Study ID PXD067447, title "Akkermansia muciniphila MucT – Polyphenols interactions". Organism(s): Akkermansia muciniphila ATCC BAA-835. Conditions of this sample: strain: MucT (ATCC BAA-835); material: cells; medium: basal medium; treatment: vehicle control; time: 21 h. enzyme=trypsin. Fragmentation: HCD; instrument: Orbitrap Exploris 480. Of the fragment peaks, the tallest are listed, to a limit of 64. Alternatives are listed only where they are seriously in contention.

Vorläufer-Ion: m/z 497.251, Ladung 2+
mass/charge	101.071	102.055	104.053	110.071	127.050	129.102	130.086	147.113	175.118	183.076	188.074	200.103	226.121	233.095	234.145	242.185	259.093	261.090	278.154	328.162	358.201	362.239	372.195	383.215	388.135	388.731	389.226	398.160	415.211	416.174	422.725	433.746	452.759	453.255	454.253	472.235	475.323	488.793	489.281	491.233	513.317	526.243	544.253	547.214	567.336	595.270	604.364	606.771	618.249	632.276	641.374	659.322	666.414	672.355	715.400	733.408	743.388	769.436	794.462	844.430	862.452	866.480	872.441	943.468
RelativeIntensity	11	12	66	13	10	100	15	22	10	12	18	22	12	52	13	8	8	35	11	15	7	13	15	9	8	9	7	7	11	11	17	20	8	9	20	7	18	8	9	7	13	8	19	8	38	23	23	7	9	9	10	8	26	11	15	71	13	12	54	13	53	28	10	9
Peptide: MEEELKSK - secure, 99%
Mods: none; Molecular formula: C41H72N10O16S; Explained intensity: 46%; Backbone bonds with an ion: 7 of 7; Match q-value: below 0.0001; Protein: ATPase AAA-2 domain protein (Amuc_0059, B2ULB6); Location: 531-538; Organism: Akkermansia muciniphila; Measured neutral mass: 992.487 Da
Fragment assignments: y1 +K at 147.113, y2 +S at 234.145, y3 +K at 362.239, y4 +L at 475.323, y5 +E at 604.364, y6 +E at 733.408, y7 +E at 862.452, b2 +ME at 261.090, y1-H2O at 129.102, y1-NH3 at 130.086, y6-H2O at 715.400, y6-H2O++ at 358.201, y7-H2O++ at 422.725, a2 at 233.095, internal EEE at 388.135, Imm-E at 102.055, Imm-M at 104.053
Looks chimeric with: AQQVLAHAR (2+, m/z 497.28): y1 at 175.118, b2 at 200.103, b3 at 328.162, y3 at 383.215, y4 at 454.253, y5 at 567.336, y7 at 794.462